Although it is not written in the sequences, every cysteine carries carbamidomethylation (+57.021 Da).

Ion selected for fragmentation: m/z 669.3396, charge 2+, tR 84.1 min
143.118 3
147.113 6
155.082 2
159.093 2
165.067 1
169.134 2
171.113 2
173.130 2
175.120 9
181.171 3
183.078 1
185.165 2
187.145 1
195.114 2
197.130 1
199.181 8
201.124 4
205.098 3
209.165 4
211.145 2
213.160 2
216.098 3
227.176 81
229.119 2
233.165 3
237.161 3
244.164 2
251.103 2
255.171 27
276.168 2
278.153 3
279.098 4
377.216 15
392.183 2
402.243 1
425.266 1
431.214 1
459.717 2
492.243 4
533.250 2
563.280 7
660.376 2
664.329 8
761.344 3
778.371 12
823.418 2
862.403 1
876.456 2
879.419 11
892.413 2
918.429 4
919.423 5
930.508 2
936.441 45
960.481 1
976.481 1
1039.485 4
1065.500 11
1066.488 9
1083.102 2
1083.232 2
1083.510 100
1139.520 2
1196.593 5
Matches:
* [Formyl]-IIFGTNTADTTR (0.80)
Measured neutral mass: 1336.665 Da
Interpreted peaks: 175.120 [y1]; 205.098 [FG internal]; 216.098 [TN internal]; 227.176 [a2]; 237.161 [b2-H2O]; 255.171 [b2]; 276.168 [y2]; 377.216 [y3]; 402.243 [b3]; 459.717 [y9-H2O²⁺]; 492.243 [y4]; 533.250 [y10-H2O²⁺]; 563.280 [y5]; 664.329 [y6]; 761.344 [y7-NH3]; 778.371 [y7]; 879.419 [y8]; 918.429 [y9-H2O]; 919.423 [y9-NH3]; 936.441 [y9]; 1065.500 [y10-H2O]; 1066.488 [y10-NH3]; 1083.510 [y10]; 1196.593 [y11]

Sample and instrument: Species of origin: Bombyx mori. Recorded for this sample: material: whole animal; time: pupa, day 3 post-pupation; stage: pupa. Peptides were generated by digestion with trypsin. Fragmentation: HCD; instrument: Orbitrap Exploris 480.